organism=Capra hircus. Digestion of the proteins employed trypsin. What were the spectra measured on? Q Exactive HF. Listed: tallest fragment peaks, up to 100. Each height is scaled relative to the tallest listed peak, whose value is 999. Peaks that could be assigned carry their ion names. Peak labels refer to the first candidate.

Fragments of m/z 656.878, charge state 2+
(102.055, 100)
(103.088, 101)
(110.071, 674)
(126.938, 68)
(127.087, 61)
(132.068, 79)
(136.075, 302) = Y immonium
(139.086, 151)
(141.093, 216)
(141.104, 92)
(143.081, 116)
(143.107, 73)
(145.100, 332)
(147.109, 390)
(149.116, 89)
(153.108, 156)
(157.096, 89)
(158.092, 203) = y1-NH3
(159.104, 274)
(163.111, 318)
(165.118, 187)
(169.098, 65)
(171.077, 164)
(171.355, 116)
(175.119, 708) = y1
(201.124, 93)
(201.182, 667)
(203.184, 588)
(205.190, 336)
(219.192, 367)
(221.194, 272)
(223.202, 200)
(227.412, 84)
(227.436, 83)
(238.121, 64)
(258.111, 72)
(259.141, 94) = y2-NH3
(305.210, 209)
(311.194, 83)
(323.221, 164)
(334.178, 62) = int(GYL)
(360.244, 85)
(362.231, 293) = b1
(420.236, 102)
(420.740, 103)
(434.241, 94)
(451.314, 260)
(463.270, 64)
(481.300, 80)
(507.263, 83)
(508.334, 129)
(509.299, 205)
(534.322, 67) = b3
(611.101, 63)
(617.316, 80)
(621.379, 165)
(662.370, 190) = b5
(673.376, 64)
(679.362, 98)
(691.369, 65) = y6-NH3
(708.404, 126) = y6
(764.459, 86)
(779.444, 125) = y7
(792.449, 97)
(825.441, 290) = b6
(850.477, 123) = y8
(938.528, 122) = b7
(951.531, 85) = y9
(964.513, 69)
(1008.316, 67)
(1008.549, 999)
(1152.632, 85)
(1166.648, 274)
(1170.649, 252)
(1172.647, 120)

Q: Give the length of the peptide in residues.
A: Its length is 10 residues.

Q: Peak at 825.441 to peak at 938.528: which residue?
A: Gap of 113.087 observed, consistent with residue mass 113.084 for leucine or isoleucine (L/I).

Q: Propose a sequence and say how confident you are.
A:
#1 [iTRAQ8plex]-GTAAGYLVTR - 99%